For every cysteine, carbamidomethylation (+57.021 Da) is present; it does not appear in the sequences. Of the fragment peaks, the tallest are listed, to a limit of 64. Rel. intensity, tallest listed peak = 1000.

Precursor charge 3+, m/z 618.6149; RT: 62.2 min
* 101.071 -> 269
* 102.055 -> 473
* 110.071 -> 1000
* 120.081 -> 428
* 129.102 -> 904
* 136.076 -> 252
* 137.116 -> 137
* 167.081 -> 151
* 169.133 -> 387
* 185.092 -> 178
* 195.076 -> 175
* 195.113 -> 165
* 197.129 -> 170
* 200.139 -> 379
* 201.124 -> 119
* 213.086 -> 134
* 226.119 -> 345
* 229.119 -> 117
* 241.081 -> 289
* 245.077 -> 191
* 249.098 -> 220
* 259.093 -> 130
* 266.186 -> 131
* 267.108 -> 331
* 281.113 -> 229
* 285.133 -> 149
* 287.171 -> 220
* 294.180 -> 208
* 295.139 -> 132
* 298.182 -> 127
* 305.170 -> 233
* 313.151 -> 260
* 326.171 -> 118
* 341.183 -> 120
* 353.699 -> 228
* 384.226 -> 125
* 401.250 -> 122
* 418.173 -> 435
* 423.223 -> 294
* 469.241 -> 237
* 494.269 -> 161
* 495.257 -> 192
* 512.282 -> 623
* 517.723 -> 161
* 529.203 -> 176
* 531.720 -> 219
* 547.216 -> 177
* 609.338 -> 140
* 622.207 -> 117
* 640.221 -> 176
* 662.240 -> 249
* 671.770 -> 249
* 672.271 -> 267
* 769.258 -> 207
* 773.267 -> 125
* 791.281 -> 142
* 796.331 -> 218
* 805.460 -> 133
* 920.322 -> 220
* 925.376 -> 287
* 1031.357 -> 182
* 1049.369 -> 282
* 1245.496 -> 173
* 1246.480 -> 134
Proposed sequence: AKSPQPPVEEEDEHFD (near certain)
Molecular formula: C80H116N20O31
Monoisotopic mass: 1852.8115 Da
Precursor mass error: +6.1 ppm
Matched intensity: 75%
Cleavages seen: 13 of 15
Fragment annotation:
* 281.113 = y2
* 418.173 = y3
* 547.216 = y4
* 662.240 = y5
* 791.281 = y6
* 920.322 = y7
* 1049.369 = y8
* 1245.496 = y10
* 671.770 = y11++
* 200.139 = b2
* 287.171 = b3
* 384.226 = b4
* 512.282 = b5
* 609.338 = b6
* 305.170 = b6++
* 353.699 = b7++
* 805.460 = b8
* 529.203 = y4-H2O
* 773.267 = y6-H2O
* 1031.357 = y8-H2O
* 494.269 = b5-H2O
* 495.257 = b5-NH3
* 167.081 = int. SP-H2O
* 169.133 = int. PV-CO
* 185.092 = int. SP
* 195.113 = int. PP
* 197.129 = int. PV
* 201.124 = int. VE-CO
* 226.119 = int. PQ
* 229.119 = int. VE
* 241.081 = int. EE-H2O
* 245.077 = int. ED
* 249.098 = int. EH-H2O
* 259.093 = int. EE
* 267.108 = int. EH
* 285.133 = int. HF
* 294.180 = int. PPV
* 295.139 = int. SPQ-H2O
* 313.151 = int. SPQ
* 326.171 = int. PVE
* 423.223 = int. PPVE
* 101.071 = imm(Q)
* 102.055 = imm(E)
* 110.071 = imm(H)
* 120.081 = imm(F)
* 672.271 = y11++ 13C

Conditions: Sample: Homo sapiens. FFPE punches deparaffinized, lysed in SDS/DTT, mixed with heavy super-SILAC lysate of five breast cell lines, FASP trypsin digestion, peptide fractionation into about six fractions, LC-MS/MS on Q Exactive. For these spectra the fragmentation method was HCD.